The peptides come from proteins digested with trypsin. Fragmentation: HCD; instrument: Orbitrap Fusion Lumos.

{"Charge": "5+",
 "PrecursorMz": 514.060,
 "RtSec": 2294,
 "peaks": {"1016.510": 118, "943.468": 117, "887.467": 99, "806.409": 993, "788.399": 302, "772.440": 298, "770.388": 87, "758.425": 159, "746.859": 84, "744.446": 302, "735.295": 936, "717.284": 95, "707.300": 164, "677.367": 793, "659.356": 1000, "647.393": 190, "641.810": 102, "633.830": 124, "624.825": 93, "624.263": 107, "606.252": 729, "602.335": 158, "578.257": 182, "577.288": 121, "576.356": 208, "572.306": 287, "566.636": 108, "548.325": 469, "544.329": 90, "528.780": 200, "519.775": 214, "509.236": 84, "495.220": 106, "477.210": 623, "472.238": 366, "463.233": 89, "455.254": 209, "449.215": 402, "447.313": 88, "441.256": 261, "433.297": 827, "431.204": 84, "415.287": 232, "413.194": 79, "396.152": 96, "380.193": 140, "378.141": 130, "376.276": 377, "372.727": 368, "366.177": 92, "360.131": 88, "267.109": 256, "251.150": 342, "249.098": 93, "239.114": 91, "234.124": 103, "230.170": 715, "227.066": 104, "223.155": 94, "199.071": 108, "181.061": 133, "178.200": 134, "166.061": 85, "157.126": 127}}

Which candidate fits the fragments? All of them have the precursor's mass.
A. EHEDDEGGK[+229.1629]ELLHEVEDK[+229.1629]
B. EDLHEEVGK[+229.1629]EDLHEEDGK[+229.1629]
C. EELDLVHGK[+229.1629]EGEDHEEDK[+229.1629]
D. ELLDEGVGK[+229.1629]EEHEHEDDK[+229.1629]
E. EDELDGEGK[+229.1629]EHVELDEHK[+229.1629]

B, namely EDLHEEVGK[+229.1629]EDLHEEDGK[+229.1629]. b and y ions matched to peaks: 3 for A, 12 for B, 1 for C, 1 for D and 1 for E.

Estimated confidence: 99%
Fragment assignments:
223.155 → internal LH-CO
227.066 → b2-H2O
230.170 → cleaved tag
239.114 → internal HE-CO
249.098 → internal HE-H2O
251.150 → internal LH
267.109 → internal HE
366.177 → internal DLH
376.276 → y1
378.141 → internal HEE-H2O
380.193 → internal LHE
396.152 → internal HEE
415.287 → y2-H2O
433.297 → y2
463.233 → y6-H2O^2
472.238 → y6^2
477.210 → b4-H2O
495.220 → b4
509.236 → internal LHEE
519.775 → y7-H2O^2
528.780 → y7^2
544.329 → internal GK[+229.1629]E
548.325 → y3
572.306 → y11^3
577.288 → y8-H2O^2
602.335 → internal K[+229.1629]ED
606.252 → b5-H2O
624.263 → b5
624.825 → b9-H2O^2
633.830 → b9^2
641.810 → y9-H2O^2
659.356 → y4-H2O
677.367 → y4
735.295 → b6-H2O
746.859 → b11-H2O^2
788.399 → y5-H2O
806.409 → y5
943.468 → y6